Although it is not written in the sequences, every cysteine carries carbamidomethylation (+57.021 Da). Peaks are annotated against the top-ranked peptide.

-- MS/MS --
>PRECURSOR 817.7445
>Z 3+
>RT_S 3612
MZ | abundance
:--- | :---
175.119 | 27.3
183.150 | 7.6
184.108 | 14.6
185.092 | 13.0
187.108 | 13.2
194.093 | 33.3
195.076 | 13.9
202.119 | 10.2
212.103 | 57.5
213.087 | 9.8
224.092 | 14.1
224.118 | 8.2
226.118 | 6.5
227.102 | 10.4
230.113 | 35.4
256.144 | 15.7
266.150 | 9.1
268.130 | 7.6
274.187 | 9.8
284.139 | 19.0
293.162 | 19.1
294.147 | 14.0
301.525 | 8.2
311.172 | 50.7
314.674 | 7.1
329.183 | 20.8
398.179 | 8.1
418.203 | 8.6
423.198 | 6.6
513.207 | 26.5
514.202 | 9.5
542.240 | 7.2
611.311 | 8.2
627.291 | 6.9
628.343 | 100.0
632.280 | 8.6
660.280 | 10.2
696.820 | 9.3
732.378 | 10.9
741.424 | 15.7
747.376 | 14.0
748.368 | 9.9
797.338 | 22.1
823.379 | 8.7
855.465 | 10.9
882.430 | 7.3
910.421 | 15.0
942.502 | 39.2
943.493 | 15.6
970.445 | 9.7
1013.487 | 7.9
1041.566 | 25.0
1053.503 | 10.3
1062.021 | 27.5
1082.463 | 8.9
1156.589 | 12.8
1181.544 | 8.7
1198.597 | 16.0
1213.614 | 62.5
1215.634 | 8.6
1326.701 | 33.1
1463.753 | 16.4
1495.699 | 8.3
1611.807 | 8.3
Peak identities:
| m/z | ion |
|---|---|
| 628.343 | y5 |
| 1213.614 | y11 |
| 212.103 | b2-H2O |
| 311.172 | b3-H2O |
| 942.502 | y8 |
| 230.113 | b2 |
| 1326.701 | y12 |
| 1062.021 | y18^2 |
| 175.119 | y1 |
| 513.207 | internal PWND |
| 1041.566 | y9 |
| 797.338 | internal PWNDFH |
| 329.183 | b3 |
| 284.139 | internal PW |
| 1463.753 | y13 |
| 741.424 | y6 |
| 256.144 | internal PW-CO |
| 187.108 | internal VS |
| 1156.589 | y10 |
| 855.465 | y7 |
| 732.378 | y13^2 |
| 1053.503 | y18-NH3^2 |
| 202.119 | a2 |
| 660.280 | internal PWNDF |
| 213.087 | b2-NH3 |
| 970.445 | b8-H2O |
| 514.202 | internal NDFH |
| 696.820 | b12-H2O^2 |
| 266.150 | y4^2 |
| 823.379 | b7-H2O |
| 418.203 | y3 |
| 611.311 | y5-NH3 |
| 398.179 | internal PWN |
| 1013.487 | y17^2 |
| 314.674 | y5^2 |
| 423.198 | internal HLGD |
Assignment: QTVPWNDFHLGDVSNLPLNER
Match probability: 99%
Modifications: none
Monoisotopic mass: 2450.1979 Da
Cleavages seen: 15 of 20
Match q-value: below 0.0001

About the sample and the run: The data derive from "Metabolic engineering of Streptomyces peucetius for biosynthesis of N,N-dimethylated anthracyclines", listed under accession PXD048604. Species sampled: Streptomyces peucetius subsp. caesius. The sample was digested using trypsin. The peptide ions were fragmented by HCD; the mass spectrometer was Q Exactive HF.